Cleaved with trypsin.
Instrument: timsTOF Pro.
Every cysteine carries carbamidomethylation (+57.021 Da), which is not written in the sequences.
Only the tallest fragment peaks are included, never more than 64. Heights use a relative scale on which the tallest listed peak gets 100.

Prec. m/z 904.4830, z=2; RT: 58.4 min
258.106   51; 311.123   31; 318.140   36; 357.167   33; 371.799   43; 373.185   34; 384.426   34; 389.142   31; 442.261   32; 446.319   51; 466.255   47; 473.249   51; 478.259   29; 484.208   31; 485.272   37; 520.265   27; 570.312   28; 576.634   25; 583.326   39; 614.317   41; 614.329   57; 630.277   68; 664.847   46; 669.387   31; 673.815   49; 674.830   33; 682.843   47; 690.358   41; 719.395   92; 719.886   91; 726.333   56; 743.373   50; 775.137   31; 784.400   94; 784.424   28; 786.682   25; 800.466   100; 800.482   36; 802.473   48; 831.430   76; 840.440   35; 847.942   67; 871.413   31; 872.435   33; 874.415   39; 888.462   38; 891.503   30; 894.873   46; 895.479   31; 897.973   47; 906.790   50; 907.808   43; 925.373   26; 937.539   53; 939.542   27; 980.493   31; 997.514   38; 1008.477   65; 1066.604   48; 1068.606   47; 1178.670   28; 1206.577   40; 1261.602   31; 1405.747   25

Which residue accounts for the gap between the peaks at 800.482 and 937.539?
The residue mass of histidine (H) is 137.059, which matches the gap of 137.057.

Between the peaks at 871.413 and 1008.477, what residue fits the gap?
For a gap of 137.064, the match is histidine (H), with residue mass 137.059.

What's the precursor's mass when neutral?
Neutral mass = 2 × (m/z − 1.00728) = 1806.951 Da.

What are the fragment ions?
373.185: internal MQI; 630.277: b5; 673.815: b12-18(2+); 682.843: b12(2+); 719.395: y13(2+); 726.333: b6-17; 743.373: b6; 800.482: y8; 831.430: b15(2+); 847.942: y15(2+); 871.413: b7; 895.479: p-18(2+); 937.539: y9; 980.493: a8; 1008.477: b8; 1178.670: y11; 1206.577: b10

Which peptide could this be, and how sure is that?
{"LQEMQIQHPTASLIAK": "99%"}

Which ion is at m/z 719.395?
Ion y13(2+) is the peak at m/z 719.395: the last 13 residues (MQIQHPTASLIAK), charge 2+.

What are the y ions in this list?
y8, y9, y11, y13 and y15.

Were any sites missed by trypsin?
No.